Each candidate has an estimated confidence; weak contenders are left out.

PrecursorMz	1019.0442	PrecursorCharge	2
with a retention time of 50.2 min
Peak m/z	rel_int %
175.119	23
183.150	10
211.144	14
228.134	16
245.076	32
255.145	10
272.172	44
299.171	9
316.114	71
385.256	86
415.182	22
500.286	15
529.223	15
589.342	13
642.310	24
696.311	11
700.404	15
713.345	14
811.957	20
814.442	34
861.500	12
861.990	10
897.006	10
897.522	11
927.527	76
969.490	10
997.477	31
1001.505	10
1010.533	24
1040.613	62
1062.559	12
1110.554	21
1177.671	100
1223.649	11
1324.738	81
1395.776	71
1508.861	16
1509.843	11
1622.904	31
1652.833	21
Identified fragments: 175.119 [y1 +R], 272.172 [y2 +P], 385.256 [y3 +I], 500.286 [y4 +D], 700.404 [y6 +TV], 814.442 [y7 +N], 927.527 [y8 +L], 1040.613 [y9 +I], 1177.671 [y10 +H], 589.342 [y10²⁺], 1324.738 [y11 +F], 1395.776 [y12 +A], 1508.861 [y13 +L], 1622.904 [y14 +N], 811.957 [y14²⁺], 897.006 [y16²⁺ +AV], 245.076 [b2 +DE], 316.114 [b3 +A], 415.182 [b4 +V], 529.223 [b5 +N], 642.310 [b6 +L], 713.345 [b7 +A], 997.477 [b9 +FH], 1110.554 [b10 +I], 1223.649 [b11 +L], 1652.833 [b15], 255.145 [y2-NH3], 1010.533 [p-NH3²⁺], 183.150 [int(IP-CO)], 211.144 [int(IP)], 228.134 [int(NL)], 299.171 [int(NLA)]
Best hit: DEAVNLAFHILNTVDIPR
Confidence in the match: confident, 99%
Could also be: -
Mods: none
Elemental formula: C91H145N25O28
Calculated mass: 2036.0691 Da
Share of listed intensity explained: 92%
Precursor neutral mass: 2036.074 Da
Termini: one end was not made by the enzyme

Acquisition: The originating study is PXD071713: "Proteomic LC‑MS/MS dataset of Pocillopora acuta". The sample is from Pocillopora acuta. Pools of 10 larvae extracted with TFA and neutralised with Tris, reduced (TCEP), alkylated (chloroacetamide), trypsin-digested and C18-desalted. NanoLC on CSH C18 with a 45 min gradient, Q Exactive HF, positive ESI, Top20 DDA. Sample details: material: whole larvae (pool of 10); time: stage 4 settler. Cleavage enzyme: trypsin. Instrument = Q Exactive HF; fragmentation = HCD.